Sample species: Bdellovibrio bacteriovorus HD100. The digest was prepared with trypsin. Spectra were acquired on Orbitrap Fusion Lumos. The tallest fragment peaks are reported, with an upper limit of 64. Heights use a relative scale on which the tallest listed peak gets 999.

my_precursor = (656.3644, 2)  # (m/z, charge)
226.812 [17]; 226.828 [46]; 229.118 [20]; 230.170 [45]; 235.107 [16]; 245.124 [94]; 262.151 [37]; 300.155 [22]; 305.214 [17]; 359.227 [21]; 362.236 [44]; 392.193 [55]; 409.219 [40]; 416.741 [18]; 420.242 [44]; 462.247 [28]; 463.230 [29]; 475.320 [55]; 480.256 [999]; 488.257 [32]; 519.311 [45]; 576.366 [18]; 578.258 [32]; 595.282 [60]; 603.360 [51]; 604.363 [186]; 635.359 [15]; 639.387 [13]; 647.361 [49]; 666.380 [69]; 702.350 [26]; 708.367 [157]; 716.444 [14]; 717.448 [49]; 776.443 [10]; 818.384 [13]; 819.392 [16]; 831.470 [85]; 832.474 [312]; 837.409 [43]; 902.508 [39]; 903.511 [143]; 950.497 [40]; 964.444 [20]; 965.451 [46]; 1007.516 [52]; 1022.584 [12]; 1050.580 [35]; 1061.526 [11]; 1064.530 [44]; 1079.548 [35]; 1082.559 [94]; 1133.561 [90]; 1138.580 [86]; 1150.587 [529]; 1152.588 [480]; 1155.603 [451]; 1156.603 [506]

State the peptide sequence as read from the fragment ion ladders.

The precursor ion at m/z 656.3644 carries charge 2+, so its neutral mass is 1310.714 Da.

Starting from water plus a proton (19.018), the y series reads from the C-terminus:
y2 262.151: +243.133 = a gap consistent with R + S
y3 409.219: +147.068 = F
y4 480.256: +71.037 = A
y5 595.282: +115.026 = D
y6 708.367: +113.085 = L/I
y7 837.409: +129.042 = E
y8 950.497: +113.088 = L/I
Subtracting the last y ion from MH+: 361.22 = G with the terminal +304.21

b fragments, read from the N-terminus, starting with one proton (1.007):
b1 362.236: +361.229 = G with the terminal +304.21
b2 475.320: +113.084 = L/I
b3 604.363: +129.043 = E
b4 717.448: +113.085 = L/I
b5 832.474: +115.026 = D
b6 903.511: +71.037 = A
b7 1050.580: +147.069 = F
Last b ion to whole peptide (MH+, less water): 243.13 = a gap consistent with R + S

Result: [TMTpro]-GLELDAF(243.133 Da), incomplete where a mass is shown. Mass does not tell L from I, so L stands for either.

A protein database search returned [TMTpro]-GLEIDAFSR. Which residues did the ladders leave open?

SR weighs 243.133, for the gap of 243.133.
Its calculated mass is 1310.716 Da, and the precursor gives 1310.714.

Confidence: 0.99
Fragment annotation:
229.118 int(ID)
235.107 int(FS)
245.124 y2-NH3
262.151 y2
300.155 int(IDA)
305.214 tag ion
362.236 b1
392.193 y3-NH3
409.219 y3
462.247 y4-H2O
463.230 y4-NH3
475.320 b2
480.256 y4
576.366 a3
578.258 y5-NH3
595.282 y5
604.363 b3
647.361 prec-H2O^2
708.367 y6
717.448 b4
819.392 y7-H2O
832.474 b5
837.409 y7
903.511 b6
950.497 y8
1022.584 a7
1050.580 b7